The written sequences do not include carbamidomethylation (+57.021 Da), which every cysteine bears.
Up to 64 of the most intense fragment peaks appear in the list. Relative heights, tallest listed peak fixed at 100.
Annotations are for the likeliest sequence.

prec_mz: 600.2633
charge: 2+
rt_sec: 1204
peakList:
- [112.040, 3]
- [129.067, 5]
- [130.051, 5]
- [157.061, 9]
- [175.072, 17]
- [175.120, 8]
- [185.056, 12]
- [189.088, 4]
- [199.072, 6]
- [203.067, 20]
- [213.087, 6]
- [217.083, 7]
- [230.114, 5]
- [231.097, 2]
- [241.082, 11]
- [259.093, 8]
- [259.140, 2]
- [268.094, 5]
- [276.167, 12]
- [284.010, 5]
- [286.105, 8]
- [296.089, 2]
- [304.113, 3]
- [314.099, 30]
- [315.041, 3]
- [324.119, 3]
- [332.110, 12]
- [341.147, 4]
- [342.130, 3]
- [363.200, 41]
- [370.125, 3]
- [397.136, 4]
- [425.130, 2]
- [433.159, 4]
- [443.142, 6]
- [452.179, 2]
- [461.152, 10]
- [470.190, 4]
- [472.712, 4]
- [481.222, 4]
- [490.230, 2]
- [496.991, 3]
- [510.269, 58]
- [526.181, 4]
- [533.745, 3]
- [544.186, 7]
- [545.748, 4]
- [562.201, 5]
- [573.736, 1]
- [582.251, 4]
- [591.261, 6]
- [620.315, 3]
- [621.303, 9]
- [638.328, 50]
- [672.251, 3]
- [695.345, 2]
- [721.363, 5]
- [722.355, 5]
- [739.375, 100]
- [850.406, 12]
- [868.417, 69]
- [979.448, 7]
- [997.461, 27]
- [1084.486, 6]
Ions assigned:
a2	175.072
y1	175.120
b2-H2O	185.056
internal ST	189.088
internal SE-H2O	199.072
b2	203.067
internal ET-H2O	213.087
internal SE	217.083
internal TQ	230.114
internal ET	231.097
internal EE-H2O	241.082
internal EE	259.093
y2-NH3	259.140
y2	276.167
a3	304.113
b3-H2O	314.099
b3	332.110
y3	363.200
a4	433.159
b4-H2O	443.142
b4	461.152
y8-H2O^2	490.230
y4	510.269
y9-H2O^2	533.745
b5-H2O	544.186
b5	562.201
precursor-H2O^2	591.261
y5-H2O	620.315
y5-NH3	621.303
y5	638.328
b6-H2O	672.251
y6-H2O	721.363
y6-NH3	722.355
y6	739.375
y7-H2O	850.406
y7	868.417
y8-H2O	979.448
y8	997.461
y9	1084.486
Candidate: N(+0.98)SEETQFSTR [very high, 99%]
Calculated monoisotopic mass: 1198.5102 Da
Precursor mass error: +1.5 ppm
Protein match: Cell growth regulator with RING finger domain protein 1 (CGRRF1, Q99675)
Species: Homo sapiens
Stretches of unproven order: none

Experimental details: The origin of the sample is Homo sapiens. Protein digestion was performed with trypsin. The technique used to fragment the peptides was HCD.